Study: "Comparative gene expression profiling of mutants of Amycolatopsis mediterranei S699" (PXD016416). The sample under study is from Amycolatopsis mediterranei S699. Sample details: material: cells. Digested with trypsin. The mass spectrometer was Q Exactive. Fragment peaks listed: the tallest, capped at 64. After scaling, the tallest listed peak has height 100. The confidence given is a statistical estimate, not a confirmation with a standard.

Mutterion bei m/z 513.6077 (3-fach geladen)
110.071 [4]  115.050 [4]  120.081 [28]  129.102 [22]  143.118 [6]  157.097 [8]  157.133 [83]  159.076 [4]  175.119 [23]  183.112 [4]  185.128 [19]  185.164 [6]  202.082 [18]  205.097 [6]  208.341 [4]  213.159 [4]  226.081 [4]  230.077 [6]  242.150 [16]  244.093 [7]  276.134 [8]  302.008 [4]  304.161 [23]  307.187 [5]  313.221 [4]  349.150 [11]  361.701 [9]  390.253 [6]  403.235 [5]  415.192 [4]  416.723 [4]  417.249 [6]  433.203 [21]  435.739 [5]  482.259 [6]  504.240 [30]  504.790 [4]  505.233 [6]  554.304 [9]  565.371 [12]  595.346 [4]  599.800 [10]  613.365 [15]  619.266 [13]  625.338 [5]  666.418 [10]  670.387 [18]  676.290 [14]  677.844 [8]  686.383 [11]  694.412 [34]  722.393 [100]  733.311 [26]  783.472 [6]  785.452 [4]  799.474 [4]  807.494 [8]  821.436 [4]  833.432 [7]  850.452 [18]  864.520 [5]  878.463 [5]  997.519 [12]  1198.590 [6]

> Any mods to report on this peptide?
No, nothing to report.

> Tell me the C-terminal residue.
Arginine (R).

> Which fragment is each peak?
y1 +R	175.119
y2 +E	304.161
y3 +L	417.249
y4 +H	554.304
y5 +A	625.338
y6 +P	722.393
y6^2	361.701
y7 +Q	850.452
y8 +F	997.519
y10 +SN	1198.590
y10^2	599.800
y12^2 +GV	677.844
b2 +AI	185.128
b3 +G	242.150
y7-17	833.432
y7-18^2	416.723
a2	157.133
internal GV-28	129.102
internal GV	157.097
internal SN	202.082
internal FQ	276.134
internal SNF	349.150
immonium H	110.071
immonium F	120.081

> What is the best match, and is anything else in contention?
AIGVSNFQPAHLER
Assignment confidence: 0.99